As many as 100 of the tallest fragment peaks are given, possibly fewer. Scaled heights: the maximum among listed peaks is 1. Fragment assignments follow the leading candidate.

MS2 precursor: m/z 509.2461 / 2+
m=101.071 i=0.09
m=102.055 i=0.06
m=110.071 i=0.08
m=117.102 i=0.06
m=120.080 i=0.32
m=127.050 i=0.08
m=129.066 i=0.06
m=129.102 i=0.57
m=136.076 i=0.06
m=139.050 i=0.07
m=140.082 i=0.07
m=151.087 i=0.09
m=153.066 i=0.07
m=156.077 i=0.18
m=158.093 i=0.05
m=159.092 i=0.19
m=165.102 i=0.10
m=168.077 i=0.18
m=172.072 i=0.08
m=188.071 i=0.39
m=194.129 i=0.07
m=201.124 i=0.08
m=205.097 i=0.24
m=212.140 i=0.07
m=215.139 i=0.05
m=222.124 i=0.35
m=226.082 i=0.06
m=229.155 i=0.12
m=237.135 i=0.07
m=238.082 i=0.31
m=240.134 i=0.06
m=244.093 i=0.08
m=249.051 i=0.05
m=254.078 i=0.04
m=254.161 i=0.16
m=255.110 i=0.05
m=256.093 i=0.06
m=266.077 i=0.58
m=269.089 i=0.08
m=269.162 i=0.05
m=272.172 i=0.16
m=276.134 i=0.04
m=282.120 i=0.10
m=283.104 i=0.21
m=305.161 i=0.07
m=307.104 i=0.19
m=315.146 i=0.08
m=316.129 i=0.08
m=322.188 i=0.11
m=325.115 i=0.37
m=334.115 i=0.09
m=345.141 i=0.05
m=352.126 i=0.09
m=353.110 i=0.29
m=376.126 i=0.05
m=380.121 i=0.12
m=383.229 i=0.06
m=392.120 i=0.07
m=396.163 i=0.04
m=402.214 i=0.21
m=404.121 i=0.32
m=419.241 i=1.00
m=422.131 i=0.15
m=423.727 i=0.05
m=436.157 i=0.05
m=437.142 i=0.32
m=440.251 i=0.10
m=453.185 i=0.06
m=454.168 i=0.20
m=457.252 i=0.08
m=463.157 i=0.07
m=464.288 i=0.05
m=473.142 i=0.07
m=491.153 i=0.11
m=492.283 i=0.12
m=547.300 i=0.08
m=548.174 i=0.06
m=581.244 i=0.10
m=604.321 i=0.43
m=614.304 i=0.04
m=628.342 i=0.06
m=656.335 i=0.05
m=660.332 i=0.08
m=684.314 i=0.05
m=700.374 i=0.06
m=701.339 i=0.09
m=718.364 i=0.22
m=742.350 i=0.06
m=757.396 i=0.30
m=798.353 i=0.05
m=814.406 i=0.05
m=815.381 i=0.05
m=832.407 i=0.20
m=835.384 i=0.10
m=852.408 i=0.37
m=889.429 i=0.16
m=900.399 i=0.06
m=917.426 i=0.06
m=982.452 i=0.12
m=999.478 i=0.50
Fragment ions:
101.071  a1
120.080  imm(F)
158.093  a2
168.077  b2-H2O
282.120  b3-H2O
283.104  b3-NH3
305.161  y2-NH3
322.188  y2
396.163  b4-H2O
402.214  y3-NH3
419.241  y3
453.185  b5-H2O
454.168  b5-NH3
547.300  y4
581.244  b6-H2O
604.321  y5
701.339  y6-NH3
718.364  y6
815.381  y7-NH3
832.407  y7
835.384  b8-NH3
852.408  b8
889.429  y8
Putative IDs:
1) QGNNGQPRF, probability 0.99
PTMs: none
Elemental formula: C42H64N16O14
Theoretical neutral mass: 1016.4788 Da
Share of listed intensity explained: 32%
From protein: RRM domain-containing protein (sqd-1, Q4W5P0)
Residues: 286-294
Precursor neutral mass: 1016.478 Da

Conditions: Species of origin: Caenorhabditis elegans. The sample: strain: syp-4::ha(ie29); gfp::cosa-1(meIs8); genotype: HA-tagged SYP-4, GFP-tagged COSA-1; material: meiotic nuclei from germline; time: young adult (48 hours after L1); medium: peptone-enriched nematode growth medium with E. coli OP50; treatment: bait: anti-HA antibody (SYP-4::HA); extract: anti-HA immunoprecipitation, in-gel digestion. The proteins underwent chymotrypsin digestion.